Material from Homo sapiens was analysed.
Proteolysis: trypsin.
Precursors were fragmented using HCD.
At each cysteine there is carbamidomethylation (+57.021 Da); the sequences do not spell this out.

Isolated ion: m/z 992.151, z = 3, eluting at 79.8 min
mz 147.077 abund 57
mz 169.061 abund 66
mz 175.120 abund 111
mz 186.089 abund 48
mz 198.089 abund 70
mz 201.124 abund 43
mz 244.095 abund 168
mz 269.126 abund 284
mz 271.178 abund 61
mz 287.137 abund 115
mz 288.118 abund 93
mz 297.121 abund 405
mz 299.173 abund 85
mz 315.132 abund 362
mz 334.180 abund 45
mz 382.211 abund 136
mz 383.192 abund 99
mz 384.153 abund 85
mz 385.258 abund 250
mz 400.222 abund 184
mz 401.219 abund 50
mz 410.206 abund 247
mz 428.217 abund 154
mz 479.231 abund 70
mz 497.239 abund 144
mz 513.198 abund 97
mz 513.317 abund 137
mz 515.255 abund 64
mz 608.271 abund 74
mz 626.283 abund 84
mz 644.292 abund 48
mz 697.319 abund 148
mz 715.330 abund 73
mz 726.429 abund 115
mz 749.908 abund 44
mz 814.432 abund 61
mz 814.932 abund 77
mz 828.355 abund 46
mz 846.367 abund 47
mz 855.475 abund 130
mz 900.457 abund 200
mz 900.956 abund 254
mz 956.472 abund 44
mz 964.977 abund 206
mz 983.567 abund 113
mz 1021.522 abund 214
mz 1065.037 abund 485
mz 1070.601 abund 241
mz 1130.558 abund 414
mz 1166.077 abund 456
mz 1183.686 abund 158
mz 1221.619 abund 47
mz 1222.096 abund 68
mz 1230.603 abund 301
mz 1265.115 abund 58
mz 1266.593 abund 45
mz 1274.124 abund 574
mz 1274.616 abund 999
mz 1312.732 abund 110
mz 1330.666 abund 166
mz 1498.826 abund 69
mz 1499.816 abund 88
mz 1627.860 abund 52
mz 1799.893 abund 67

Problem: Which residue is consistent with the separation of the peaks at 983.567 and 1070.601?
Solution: The spacing comes out at 87.034. That corresponds to serine (S), residue mass 87.032.

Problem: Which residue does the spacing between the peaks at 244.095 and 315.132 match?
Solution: Spacing 71.037 -> alanine (A), residue mass 71.037.

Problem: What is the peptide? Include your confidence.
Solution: EGGALSEAMSLEGDEWELSKENVQPLR (secure, 99%)

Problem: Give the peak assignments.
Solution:
* 175.12 = y1
* 385.26 = y3
* 513.32 = y4
* 726.43 = y6
* 855.48 = y7
* 983.57 = y8
* 1070.60 = y9
* 1183.69 = y10
* 1312.73 = y11
* 1498.83 = y12
* 749.91 = y12++
* 1627.86 = y13
* 814.43 = y13++
* 1799.89 = y15
* 900.46 = y15++
* 964.98 = y16++
* 1021.52 = y17++
* 1065.04 = y18++
* 1130.56 = y19++
* 1166.08 = y20++
* 1230.60 = y21++
* 1274.12 = y22++
* 1330.67 = y23++
* 244.10 = b3
* 315.13 = b4
* 428.22 = b5
* 515.26 = b6
* 644.29 = b7
* 715.33 = b8
* 846.37 = b9
* 271.18 = y2-NH3
* 956.47 = y16-NH3++
* 1222.10 = y21-NH3++
* 1265.12 = y22-H2O++
* 169.06 = b2-H2O
* 297.12 = b4-H2O
* 410.21 = b5-H2O
* 497.24 = b6-H2O
* 626.28 = b7-H2O
* 697.32 = b8-H2O
* 828.36 = b9-H2O
* 287.14 = a4
* 400.22 = a5
* 186.09 = internal-GGA
* 201.12 = internal-LS
* 299.17 = internal-GGAL
* 814.93 = y13++ M+1
* 900.96 = y15++ M+1
* 1274.62 = y22++ M+1

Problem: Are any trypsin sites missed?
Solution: Total missed: 1 (after K20).